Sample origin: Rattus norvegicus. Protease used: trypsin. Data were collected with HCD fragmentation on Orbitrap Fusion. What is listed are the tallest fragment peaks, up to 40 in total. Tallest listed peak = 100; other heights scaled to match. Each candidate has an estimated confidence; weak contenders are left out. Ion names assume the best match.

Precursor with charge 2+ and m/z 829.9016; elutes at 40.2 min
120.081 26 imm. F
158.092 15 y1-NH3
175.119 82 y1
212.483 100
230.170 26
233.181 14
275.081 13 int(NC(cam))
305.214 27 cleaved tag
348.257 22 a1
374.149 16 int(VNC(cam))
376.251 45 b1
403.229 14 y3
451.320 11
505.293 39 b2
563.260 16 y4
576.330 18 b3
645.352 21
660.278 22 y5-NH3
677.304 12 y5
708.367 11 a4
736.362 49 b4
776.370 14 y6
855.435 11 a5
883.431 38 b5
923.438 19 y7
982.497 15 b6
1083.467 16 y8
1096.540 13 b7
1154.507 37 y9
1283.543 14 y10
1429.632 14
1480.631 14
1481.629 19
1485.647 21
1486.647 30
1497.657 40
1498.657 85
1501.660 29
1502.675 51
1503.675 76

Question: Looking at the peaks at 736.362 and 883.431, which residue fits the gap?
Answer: It works out to 147.069, which fits phenylalanine (F) (residue mass 147.068).

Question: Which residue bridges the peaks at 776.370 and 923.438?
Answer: The spacing comes out at 147.068. That corresponds to phenylalanine (F), residue mass 147.068.

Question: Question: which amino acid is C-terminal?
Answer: Residue: arginine (R).

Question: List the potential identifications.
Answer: (tmtpro)-AEAC(cam)FVNC(cam)VER (99%)

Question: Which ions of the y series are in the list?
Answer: y1, y3, y4, y5, y6, y7, y8, y9 and y10.